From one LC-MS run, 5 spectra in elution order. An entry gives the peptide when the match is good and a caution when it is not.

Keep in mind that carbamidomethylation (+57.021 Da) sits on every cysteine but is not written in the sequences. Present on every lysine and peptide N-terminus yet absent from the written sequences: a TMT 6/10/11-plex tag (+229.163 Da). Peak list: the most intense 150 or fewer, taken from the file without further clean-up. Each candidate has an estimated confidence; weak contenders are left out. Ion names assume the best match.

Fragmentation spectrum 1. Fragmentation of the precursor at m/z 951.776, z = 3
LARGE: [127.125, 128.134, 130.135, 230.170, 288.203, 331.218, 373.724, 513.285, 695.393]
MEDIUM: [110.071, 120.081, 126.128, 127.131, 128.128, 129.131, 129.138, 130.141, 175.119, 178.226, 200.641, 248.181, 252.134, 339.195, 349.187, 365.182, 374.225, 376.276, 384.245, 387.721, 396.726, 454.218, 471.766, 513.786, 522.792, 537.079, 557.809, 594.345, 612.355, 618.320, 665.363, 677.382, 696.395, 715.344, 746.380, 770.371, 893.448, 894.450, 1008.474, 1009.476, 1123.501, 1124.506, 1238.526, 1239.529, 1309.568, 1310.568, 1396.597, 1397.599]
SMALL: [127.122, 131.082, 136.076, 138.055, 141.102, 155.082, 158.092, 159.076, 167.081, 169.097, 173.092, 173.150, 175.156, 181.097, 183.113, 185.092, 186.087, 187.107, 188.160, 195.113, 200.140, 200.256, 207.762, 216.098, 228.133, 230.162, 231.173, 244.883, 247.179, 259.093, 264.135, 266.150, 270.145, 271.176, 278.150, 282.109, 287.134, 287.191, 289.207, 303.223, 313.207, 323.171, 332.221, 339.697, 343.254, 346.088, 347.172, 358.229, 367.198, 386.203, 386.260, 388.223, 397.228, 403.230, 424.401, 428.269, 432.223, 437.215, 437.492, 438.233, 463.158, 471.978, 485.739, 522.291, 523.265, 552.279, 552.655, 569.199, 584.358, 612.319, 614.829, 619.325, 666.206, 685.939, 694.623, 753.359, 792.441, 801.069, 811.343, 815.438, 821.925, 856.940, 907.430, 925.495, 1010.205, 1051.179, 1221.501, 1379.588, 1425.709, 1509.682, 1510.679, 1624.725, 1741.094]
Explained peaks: imm. F at 120.081, reporter ion at 126.128, reporter ion at 127.122, reporter ion at 127.125, reporter ion at 127.131, reporter ion at 128.128, reporter ion at 128.134, reporter ion at 129.131, reporter ion at 129.138, reporter ion at 130.135, reporter ion at 130.141, int SA-CO at 131.082, int PA-CO at 141.102, int AT-H2O at 155.082, y1-NH3 at 158.092, int SA at 159.076, int PS-H2O at 167.081, int PA at 169.097, int AT at 173.092, y1 at 175.119, int PS at 185.092, int AN at 186.087, int PP at 195.113, int NL-CO at 200.140, int NT at 216.098, int NL at 228.133, cleaved tag at 230.170, cleaved tag iso1 at 231.173, int PAT-H2O at 252.134, int PPA at 266.150, int PAT at 270.145, y2-NH3 at 271.176, int TAN at 287.134, y2 at 288.203, y2 iso1 at 289.207, a1 at 303.223, b1 at 331.218, b1 iso1 at 332.221, int DDD at 346.088, y6-NH3++ at 365.182, int PPAT at 367.198, y3-NH3 at 386.203, y3 at 403.230, b2 at 428.269, int PPATA at 438.233, int PPST[Phospho] at 463.158, int PPATAN at 552.279, a4 at 584.358, b4-H2O at 594.345, b4 at 612.355, y5 at 618.320, y5 iso1 at 619.325, b5-H3PO4 at 695.393, b5-H3PO4 iso1 at 696.395, y6 at 746.380, b6-H3PO4 at 792.441, y7 at 893.448, y7 iso1 at 894.450, y8 at 1008.474, y8 iso1 at 1009.476, y9 at 1123.501, y9 iso1 at 1124.506, y10-NH3 at 1221.501, y10 at 1238.526, y10 iso1 at 1239.529, y11 at 1309.568, y11 iso1 at 1310.568, y12 at 1396.597, y12 iso1 at 1397.599, y13 at 1509.682, y13 iso1 at 1510.679
Possible sequences:
  TPPST[Phospho]PPATANLSADDDFQNTDLR, firm
Backbone bonds with an ion: 15 of 23
Protein's organism: Mus musculus
Measured neutral mass: 2852.306 Da

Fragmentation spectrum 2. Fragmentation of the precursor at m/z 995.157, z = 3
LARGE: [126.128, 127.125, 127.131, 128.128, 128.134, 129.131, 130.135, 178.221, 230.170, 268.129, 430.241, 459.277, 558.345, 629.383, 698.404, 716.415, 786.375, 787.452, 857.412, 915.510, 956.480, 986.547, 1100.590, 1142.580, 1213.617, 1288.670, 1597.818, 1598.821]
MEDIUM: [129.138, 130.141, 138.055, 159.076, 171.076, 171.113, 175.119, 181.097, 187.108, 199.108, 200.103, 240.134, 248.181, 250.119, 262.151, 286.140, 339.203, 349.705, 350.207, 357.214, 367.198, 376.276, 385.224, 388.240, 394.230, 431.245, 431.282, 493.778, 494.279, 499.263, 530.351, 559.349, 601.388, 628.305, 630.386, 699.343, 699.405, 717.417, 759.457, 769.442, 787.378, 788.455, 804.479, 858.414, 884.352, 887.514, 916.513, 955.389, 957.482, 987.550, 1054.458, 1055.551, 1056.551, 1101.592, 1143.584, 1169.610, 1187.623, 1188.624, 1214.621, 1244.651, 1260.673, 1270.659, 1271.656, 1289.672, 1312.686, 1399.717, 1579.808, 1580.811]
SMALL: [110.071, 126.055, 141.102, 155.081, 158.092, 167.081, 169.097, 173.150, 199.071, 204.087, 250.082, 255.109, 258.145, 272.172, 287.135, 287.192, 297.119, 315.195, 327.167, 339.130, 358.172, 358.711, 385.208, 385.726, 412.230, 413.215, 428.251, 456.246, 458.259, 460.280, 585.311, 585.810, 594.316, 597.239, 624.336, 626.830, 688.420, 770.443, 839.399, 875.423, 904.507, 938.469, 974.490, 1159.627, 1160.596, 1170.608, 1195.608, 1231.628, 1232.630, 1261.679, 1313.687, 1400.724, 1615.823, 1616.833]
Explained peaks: reporter ion at 126.128, reporter ion at 127.125, reporter ion at 127.131, reporter ion at 128.128, reporter ion at 128.134, reporter ion at 129.131, reporter ion at 129.138, reporter ion at 130.135, reporter ion at 130.141, int PA-CO at 141.102, y1-NH3 at 158.092, int AS at 159.076, int PA at 169.097, int AV at 171.113, y1 at 175.119, int TP-H2O at 181.097, int SV at 187.108, int TP at 199.108, int AQ at 200.103, cleaved tag at 230.170, int VAS-H2O at 240.134, int VAS at 258.145, y2 at 262.151, int STP-H2O at 268.129, int STP at 286.140, int SAQ at 287.135, b1 at 287.192, int VASV at 357.214, int ASAQ at 358.172, int PTSV at 385.208, b2 at 388.240, y4-H2O at 412.230, y4-NH3 at 413.215, y4 at 430.241, y4 iso1 at 431.245, a3 at 431.282, int PTSVA at 456.246, b3 at 459.277, b3 iso1 at 460.280, y5-H3PO4 at 499.263, a4 at 530.351, b4 at 558.345, b4 iso1 at 559.349, y5 at 597.239, a5 at 601.388, y6-H3PO4 at 628.305, b5 at 629.383, b5 iso1 at 630.386, a6 at 688.420, b6-H2O at 698.404, y7-H3PO4 at 699.343, b6-H2O iso1 at 699.405, b6 at 716.415, b6 iso1 at 717.417, a7 at 759.457, b7-H2O at 769.442, b7-H2O iso1 at 770.443, y8-H3PO4 at 786.375, y8-H3PO4 iso1 at 787.378, b7 at 787.452, b7 iso1 at 788.455, y17-H2O++ at 839.399, y9-H3PO4 at 857.412, y9-H3PO4 iso1 at 858.414, y8 at 884.352, a8 at 887.514, b8 at 915.510, b8 iso1 at 916.513, y9 at 955.389, y10-H3PO4 at 956.480, y10-H3PO4 iso1 at 957.482, b9 at 986.547, b9 iso1 at 987.550, y10 at 1054.458, y11-H3PO4 at 1055.551, y11-H3PO4 iso1 at 1056.551, b10 at 1100.590, b10 iso1 at 1101.592, y12-H3PO4 at 1142.580, y12-H3PO4 iso1 at 1143.584, a11 at 1159.627, b11-H2O at 1169.610, b11-H2O iso1 at 1170.608, b11 at 1187.623, b11 iso1 at 1188.624, y13-H3PO4 at 1213.617, y13-H3PO4 iso1 at 1214.621, a12 at 1260.673, a12 iso1 at 1261.679, b12-H2O at 1270.659, b12-H2O iso1 at 1271.656, b12 at 1288.670, b12 iso1 at 1289.672, y14-H3PO4 at 1312.686, y14-H3PO4 iso1 at 1313.687, y15-H3PO4 at 1399.717, y15-H3PO4 iso1 at 1400.724, y17-H3PO4 at 1597.818, y17-H3PO4 iso1 at 1598.821
Possible sequences:
  GTAVASAQANSTPTSVASVVASAES[Phospho]PASR, firm
Backbone bonds with an ion: 19 of 28
Protein's organism: Mus musculus
Measured neutral mass: 2982.449 Da

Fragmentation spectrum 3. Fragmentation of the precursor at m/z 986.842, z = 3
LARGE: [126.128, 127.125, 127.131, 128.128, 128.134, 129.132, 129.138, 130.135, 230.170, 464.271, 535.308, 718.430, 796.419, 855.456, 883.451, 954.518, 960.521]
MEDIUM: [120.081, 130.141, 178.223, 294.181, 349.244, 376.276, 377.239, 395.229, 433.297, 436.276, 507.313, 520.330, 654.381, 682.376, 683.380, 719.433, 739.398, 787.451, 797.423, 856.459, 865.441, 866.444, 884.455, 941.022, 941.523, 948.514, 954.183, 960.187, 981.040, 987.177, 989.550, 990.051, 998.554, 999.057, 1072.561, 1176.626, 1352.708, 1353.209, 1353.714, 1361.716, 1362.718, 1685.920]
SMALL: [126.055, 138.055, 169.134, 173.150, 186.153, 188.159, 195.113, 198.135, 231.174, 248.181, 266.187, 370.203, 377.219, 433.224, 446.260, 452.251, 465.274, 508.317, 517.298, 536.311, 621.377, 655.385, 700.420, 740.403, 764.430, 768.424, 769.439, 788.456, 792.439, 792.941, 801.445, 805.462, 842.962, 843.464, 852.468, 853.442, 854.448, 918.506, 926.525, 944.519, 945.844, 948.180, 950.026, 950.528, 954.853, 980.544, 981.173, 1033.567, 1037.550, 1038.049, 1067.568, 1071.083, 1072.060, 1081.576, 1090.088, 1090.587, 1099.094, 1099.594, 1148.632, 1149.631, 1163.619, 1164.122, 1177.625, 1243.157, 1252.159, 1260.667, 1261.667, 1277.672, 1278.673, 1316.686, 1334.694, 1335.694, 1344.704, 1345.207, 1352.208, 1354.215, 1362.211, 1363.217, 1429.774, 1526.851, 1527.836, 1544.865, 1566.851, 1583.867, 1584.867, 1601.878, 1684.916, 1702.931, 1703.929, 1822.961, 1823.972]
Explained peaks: imm. F at 120.081, reporter ion at 126.128, reporter ion at 127.125, reporter ion at 127.131, reporter ion at 128.128, reporter ion at 128.134, reporter ion at 129.132, reporter ion at 129.138, reporter ion at 130.135, reporter ion at 130.141, int PP at 195.113, cleaved tag at 230.170, cleaved tag iso1 at 231.174, int PPV at 294.181, a1 at 349.244, y1 at 376.276, b1 at 377.239, int PPVT at 395.229, y2 at 433.297, a2 at 436.276, b2-H2O at 446.260, int PPVTG at 452.251, b2 at 464.271, b2 iso1 at 465.274, a3 at 507.313, a3 iso1 at 508.317, b3-H2O at 517.298, y3 at 520.330, b3 at 535.308, b3 iso1 at 536.311, y4 at 621.377, a4 at 654.381, a4 iso1 at 655.385, b4 at 682.376, b4 iso1 at 683.380, y5-H2O at 700.420, y5 at 718.430, y5 iso1 at 719.433, b5 at 739.398, b5 iso1 at 740.403, a6 at 768.424, y6-H3PO4 at 787.451, y6-H3PO4 iso1 at 788.456, y15-H3PO4++ at 792.439, y15-H3PO4++ iso1 at 792.941, b6 at 796.419, b6 iso1 at 797.423, y16-H3PO4++ at 842.962, y16-H3PO4++ iso1 at 843.464, a7 at 855.456, a7 iso1 at 856.459, b7-H2O at 865.441, b7-H2O iso1 at 866.444, b7 at 883.451, b7 iso1 at 884.455, y18-H3PO4++ at 941.022, y18-H3PO4++ iso1 at 941.523, parent-H3PO4+++ at 954.183, parent-NH3+++ at 981.173, y19-H3PO4++ at 989.550, y19-H3PO4++ iso1 at 990.051, b20++ at 1037.550, b20++ iso1 at 1038.049, b21-H3PO4++ at 1072.060, y22-H3PO4++ at 1090.088, y22-H3PO4++ iso1 at 1090.587, a10 at 1148.632, a10 iso1 at 1149.631, y23-H3PO4++ at 1163.619, y23-H3PO4++ iso1 at 1164.122, b10 at 1176.626, b10 iso1 at 1177.625, b11 at 1277.672, b11 iso1 at 1278.673, b12-H2O at 1316.686, b12 at 1334.694, b12 iso1 at 1335.694, y14-H3PO4 at 1526.851, y15-H3PO4 at 1583.867, y15-H3PO4 iso1 at 1584.867, y16-H3PO4 at 1684.916, y16-H3PO4 iso1 at 1685.920
Possible sequences:
  FSAFGGSPPVTGPGSASALRS[Phospho]PTSGK, tentative
  FSAFGGSPPVTGPGSAS[Phospho]ALRSPTSGK, speculative
  FSAFGGSPPVTGPGS[Phospho]ASALRSPTSGK, speculative
Too few site-determining ions to place the modification firmly.
Protein's organism: Mus musculus
Measured neutral mass: 2957.504 Da

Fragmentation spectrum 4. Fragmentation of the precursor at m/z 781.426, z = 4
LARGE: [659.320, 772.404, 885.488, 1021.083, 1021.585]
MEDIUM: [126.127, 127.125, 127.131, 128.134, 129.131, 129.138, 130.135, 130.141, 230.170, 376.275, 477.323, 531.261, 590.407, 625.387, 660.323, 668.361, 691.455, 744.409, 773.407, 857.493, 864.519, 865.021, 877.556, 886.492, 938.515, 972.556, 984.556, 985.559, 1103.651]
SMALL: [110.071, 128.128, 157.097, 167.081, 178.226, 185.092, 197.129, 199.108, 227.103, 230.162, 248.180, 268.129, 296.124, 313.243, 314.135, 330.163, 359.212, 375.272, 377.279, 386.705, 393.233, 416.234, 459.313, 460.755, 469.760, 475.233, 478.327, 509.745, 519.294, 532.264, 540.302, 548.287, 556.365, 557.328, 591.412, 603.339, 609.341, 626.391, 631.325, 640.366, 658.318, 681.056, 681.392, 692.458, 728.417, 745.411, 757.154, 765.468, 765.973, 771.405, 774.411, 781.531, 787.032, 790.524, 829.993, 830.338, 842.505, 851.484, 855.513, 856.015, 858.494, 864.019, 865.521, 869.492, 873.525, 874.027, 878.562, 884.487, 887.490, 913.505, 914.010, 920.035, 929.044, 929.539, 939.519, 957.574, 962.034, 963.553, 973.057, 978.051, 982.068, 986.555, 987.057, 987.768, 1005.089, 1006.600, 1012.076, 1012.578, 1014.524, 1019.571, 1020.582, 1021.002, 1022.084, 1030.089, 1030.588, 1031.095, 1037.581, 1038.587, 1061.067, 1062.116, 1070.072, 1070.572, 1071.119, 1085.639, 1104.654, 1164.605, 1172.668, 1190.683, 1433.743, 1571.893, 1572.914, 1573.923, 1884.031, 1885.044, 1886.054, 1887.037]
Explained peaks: reporter ion at 126.127, reporter ion at 127.125, reporter ion at 127.131, reporter ion at 128.128, reporter ion at 128.134, reporter ion at 129.131, reporter ion at 129.138, reporter ion at 130.135, reporter ion at 130.141, int PS-CO at 157.097, int PS-H2O at 167.081, int PS at 185.092, int VP at 197.129, int PT at 199.108, int EP at 227.103, y2-H2O++ at 230.162, cleaved tag at 230.170, int PSE-H2O at 296.124, int PSE at 314.135, b1 at 359.212, y1 at 376.275, y1 iso1 at 377.279, b2 at 416.234, y2-H2O at 459.313, y2 at 477.323, y2 iso1 at 478.327, b3 at 531.261, b3 iso1 at 532.264, int PTK at 556.365, y3 at 590.407, y3 iso1 at 591.412, y12+++ at 609.341, a4 at 631.325, b4 at 659.320, b4 iso1 at 660.323, y4 at 691.455, y4 iso1 at 692.458, a5 at 744.409, a5 iso1 at 745.411, y10-H3PO4++ at 765.468, y10-H3PO4++ iso1 at 765.973, b5 at 772.404, b5 iso1 at 773.407, b5 iso2 at 774.411, y5 at 790.524, a6 at 857.493, a6 iso1 at 858.494, y12-H3PO4++ at 864.519, y12-H3PO4++ iso1 at 865.021, y12-H3PO4++ iso2 at 865.521, int PSEPTK at 869.492, y6 at 877.556, y6 iso1 at 878.562, b6 at 885.488, b6 iso1 at 886.492, b6 iso2 at 887.490, y12++ at 913.505, y12++ iso1 at 914.010, y13-H3PO4++ at 929.044, y13-H3PO4++ iso1 at 929.539, y14-H3PO4++ at 972.556, y14-H3PO4++ iso1 at 973.057, b7 at 984.556, b7 iso1 at 985.559, b7 iso2 at 986.555, y7 at 1006.600, y15-H3PO4++ at 1021.083, y15-H3PO4++ iso1 at 1021.585, y15-H3PO4++ iso2 at 1022.084, y15-H2O++ at 1061.067, y15++ at 1070.072, y15++ iso1 at 1070.572, y8-H2O at 1085.639, y8 at 1103.651, y8 iso1 at 1104.654, y9-H3PO4 at 1172.668
Possible sequences:
  EGDQLIVPSEPTKS[Phospho]PESVTLTK, good
  EGDQLIVPSEPT[Phospho]KSPESVTLTK, speculative
Too few site-determining ions to place the modification firmly.
Backbone bonds with an ion: 16 of 21
Protein's organism: Mus musculus
Measured neutral mass: 3121.675 Da

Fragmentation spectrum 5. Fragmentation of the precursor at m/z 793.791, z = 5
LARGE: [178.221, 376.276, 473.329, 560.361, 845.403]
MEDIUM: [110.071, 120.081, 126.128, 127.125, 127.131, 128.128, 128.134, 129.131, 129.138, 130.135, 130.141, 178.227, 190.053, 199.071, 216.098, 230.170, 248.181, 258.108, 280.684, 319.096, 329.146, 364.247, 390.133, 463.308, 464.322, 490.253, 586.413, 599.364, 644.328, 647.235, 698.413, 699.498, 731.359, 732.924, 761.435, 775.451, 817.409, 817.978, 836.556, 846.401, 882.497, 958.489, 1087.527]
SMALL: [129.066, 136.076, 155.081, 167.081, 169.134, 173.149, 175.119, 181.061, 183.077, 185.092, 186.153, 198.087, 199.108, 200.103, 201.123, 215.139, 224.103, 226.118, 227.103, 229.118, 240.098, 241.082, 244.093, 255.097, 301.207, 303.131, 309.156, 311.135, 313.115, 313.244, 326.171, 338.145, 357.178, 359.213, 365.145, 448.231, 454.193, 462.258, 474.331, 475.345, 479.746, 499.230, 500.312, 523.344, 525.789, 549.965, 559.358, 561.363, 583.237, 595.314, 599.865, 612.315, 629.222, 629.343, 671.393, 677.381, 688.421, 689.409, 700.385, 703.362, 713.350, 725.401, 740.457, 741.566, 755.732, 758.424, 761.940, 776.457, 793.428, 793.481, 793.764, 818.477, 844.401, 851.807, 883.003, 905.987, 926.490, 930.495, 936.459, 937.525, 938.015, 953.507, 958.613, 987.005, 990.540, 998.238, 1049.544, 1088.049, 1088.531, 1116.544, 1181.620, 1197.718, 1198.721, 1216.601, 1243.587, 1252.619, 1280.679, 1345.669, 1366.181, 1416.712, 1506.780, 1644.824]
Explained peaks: reporter ion at 126.128, reporter ion at 127.125, reporter ion at 127.131, reporter ion at 128.128, reporter ion at 128.134, reporter ion at 129.131, reporter ion at 129.138, reporter ion at 130.135, reporter ion at 130.141, cleaved tag at 230.170, y3++ at 280.684, int SQS at 303.131, int PEV at 326.171, int NIE at 357.178, b1 at 359.213, y1 at 376.276, a2 at 462.258, y2 at 463.308, b2 at 490.253, y3 at 560.361, y3 iso1 at 561.363, b4 at 644.328, y4-NH3 at 671.393, y4 at 688.421, a5 at 703.362, b5-H2O at 713.350, b5 at 731.359, y5-NH3 at 758.424, y5 at 775.451, y5 iso1 at 776.457, a6 at 817.409, b6 at 845.403, b6 iso1 at 846.401, a7 at 930.495, b7 at 958.489, y7 at 990.540, b8 at 1087.527, b8 iso1 at 1088.531, y9-NH3 at 1216.601, b10-H3PO4 at 1243.587
Possible sequences:
  EMPGSNIESS[Phospho]PEVEERPAVLSALDQSQSQPSK, tentative
  EMPGSNIES[Phospho]SPEVEERPAVLSALDQSQSQPSK, speculative
  EMPGSNIESSPEVEERPAVLS[Phospho]ALDQSQSQPSK, speculative
Too few site-determining ions to place the modification firmly.
Protein's organism: Mus musculus
Measured neutral mass: 3963.919 Da

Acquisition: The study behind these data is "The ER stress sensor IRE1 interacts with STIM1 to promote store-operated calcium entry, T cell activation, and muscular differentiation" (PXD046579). Sample species: Mus musculus. Lysis, trypsin digestion, TMT labelling, pooling, Fe-NTA phosphopeptide enrichment; nanoLC C18 180 min gradient on Orbitrap Fusion Lumos, DDA with HCD MS2 in Orbitrap. The protease here was trypsin. The measurements used Orbitrap Fusion Lumos as the mass spectrometer and HCD for fragmentation.